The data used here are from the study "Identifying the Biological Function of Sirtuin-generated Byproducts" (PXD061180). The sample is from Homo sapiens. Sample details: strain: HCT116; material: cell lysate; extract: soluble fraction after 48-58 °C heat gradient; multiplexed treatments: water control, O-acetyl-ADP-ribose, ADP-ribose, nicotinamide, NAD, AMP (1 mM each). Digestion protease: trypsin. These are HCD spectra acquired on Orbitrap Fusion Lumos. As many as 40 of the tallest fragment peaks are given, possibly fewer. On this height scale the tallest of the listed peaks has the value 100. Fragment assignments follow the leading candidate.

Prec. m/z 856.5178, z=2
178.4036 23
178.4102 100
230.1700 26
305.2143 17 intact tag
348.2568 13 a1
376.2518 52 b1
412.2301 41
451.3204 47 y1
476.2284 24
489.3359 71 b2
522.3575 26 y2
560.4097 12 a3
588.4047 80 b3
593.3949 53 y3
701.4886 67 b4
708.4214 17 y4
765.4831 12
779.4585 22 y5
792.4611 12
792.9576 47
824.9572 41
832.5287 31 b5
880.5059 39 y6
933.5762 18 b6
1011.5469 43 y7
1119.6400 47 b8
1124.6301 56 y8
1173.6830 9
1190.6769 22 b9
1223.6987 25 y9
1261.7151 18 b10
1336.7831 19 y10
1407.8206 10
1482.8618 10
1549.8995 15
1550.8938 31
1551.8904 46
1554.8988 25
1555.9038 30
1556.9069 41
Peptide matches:
- (+304.21)-ALVLMTADAAK(+304.21)	0.99
Modifications: a TMTpro tag on the N-terminus and a TMTpro tag on K11
Theoretical neutral mass: 1711.0199 Da
Matched intensity: 59%
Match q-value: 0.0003
Source protein: Acetyl-CoA acetyltransferase, mitochondrial (ACAT1, P24752)
Location: 292-302
Species: Homo sapiens
Observed mass: 1711.021 Da
Termini: one end was not made by the enzyme
Order taken from the database: none